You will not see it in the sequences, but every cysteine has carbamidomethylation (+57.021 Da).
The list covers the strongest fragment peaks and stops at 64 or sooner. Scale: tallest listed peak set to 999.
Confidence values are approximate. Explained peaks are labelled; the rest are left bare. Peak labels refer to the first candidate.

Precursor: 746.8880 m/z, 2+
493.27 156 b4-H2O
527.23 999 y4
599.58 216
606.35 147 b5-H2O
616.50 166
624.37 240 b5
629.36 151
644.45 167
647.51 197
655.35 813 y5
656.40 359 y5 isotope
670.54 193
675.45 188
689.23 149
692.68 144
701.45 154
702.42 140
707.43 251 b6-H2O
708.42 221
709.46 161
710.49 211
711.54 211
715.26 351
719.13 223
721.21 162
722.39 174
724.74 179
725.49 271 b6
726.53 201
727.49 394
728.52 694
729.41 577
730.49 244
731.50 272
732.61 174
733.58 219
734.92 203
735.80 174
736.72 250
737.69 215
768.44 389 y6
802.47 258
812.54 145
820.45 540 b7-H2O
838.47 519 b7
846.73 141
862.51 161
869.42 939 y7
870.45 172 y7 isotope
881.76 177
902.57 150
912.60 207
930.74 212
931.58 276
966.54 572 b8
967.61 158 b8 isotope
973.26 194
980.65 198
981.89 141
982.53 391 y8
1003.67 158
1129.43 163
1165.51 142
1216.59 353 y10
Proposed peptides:
1. YLSFLTLKPTM(+15.99)Y | very likely
2. YLSFLTLKP(+15.99)TMY | long shot
The peaks do not settle the modification site.
Modifications: oxidation on M11
Formula: C72H109N13O19S
Matched intensity: 42%
Residues whose order the peaks leave open: Y1-L2, S3-F4, P9-Y12

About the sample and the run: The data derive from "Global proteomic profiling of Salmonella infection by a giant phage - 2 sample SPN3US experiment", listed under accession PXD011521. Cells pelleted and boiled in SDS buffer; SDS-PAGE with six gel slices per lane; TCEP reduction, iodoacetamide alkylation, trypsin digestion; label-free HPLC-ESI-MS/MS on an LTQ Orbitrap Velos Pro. For digestion, trypsin was used. Measured on LTQ Orbitrap Velos. Expect fragment mass errors of up to 0.5 m/z.